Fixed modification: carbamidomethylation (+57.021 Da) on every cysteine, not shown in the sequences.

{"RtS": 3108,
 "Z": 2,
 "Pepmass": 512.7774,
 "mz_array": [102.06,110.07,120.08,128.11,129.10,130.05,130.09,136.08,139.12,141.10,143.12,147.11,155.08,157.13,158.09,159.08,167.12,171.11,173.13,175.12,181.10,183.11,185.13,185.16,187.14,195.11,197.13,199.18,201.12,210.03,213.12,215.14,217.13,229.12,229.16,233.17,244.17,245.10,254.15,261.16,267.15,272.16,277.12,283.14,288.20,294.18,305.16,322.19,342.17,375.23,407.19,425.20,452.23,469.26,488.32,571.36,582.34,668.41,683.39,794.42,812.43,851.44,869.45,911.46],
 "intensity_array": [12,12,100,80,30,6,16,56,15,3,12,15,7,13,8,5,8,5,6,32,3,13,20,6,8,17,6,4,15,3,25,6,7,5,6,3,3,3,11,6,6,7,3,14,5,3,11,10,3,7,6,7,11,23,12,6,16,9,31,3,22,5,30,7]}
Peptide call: [+42.0106]-IGETIFFR (very high, 99%)
Chemical formula: C49H73N11O13
Error: +1.3 ppm
Cleavages seen: 7 of 7
From protein: NADH-cytochrome b5 reductase 2 (CYB5R2, Q6BCY4)
Residues: 111-118
Species: Homo sapiens
Neutral mass: 1023.540 Da
Fragment matches:
102.06	Imm-E
120.08	Imm-F
128.11	a1
158.09	y1-NH3
175.12	y1
185.13	a2
187.14	TI-CO internal
195.11	b2-H2O
197.13	TI-H2O internal
213.12	b2
215.14	TI internal
305.16	y2-NH3
322.19	y2
342.17	b3
425.20	b4-H2O
452.23	y3-NH3
469.26	y3
582.34	y4
683.39	y5
794.42	y6-H2O
812.43	y6
851.44	y7-H2O
869.45	y7

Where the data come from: The sample material stems from Homo sapiens. Conditions of this sample: material: ejaculated spermatozoa. Digestion of the proteins employed trypsin. Fragmentation type: HCD.